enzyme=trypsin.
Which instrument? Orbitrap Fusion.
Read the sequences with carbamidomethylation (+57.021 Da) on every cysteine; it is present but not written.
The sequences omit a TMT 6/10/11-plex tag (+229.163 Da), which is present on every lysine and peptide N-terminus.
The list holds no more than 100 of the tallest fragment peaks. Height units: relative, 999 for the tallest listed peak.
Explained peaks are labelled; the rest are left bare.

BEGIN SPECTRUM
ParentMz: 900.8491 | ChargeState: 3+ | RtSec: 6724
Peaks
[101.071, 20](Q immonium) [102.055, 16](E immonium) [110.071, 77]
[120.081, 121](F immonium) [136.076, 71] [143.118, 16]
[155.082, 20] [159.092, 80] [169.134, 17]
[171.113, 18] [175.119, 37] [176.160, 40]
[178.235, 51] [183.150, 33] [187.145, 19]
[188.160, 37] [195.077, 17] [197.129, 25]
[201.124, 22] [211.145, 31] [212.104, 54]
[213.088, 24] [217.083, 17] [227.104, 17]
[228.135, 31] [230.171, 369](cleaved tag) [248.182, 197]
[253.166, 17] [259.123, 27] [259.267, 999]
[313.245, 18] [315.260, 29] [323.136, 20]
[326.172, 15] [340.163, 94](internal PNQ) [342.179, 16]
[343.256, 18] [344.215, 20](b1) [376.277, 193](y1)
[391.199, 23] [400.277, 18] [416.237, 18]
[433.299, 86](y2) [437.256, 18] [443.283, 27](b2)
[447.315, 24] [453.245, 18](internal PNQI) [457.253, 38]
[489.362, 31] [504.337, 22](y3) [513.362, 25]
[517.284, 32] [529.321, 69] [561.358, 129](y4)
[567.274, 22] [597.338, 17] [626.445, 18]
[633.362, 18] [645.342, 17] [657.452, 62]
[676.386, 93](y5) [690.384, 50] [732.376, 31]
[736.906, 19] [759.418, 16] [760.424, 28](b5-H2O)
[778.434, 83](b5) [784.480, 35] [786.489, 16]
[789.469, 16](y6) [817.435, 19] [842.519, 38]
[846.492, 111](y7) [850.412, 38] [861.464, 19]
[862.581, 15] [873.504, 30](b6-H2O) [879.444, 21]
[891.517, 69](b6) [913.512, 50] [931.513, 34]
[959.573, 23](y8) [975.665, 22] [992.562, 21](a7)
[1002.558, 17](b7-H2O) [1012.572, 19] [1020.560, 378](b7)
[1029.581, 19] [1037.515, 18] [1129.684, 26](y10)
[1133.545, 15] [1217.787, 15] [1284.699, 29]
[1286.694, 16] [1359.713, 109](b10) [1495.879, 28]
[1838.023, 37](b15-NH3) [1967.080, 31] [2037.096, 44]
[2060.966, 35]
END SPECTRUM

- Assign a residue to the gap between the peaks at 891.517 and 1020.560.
  A difference of 129.043 is observed; it matches glutamate (E), residue mass 129.043.

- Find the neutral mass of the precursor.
  With 1.00728 as the proton mass, (m/z − 1.00728) × 3 = 2699.525 Da.

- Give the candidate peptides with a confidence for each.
  NVSFTLEPNQIVGLIGLN[Deamidated]GAGK (confidence 0.99)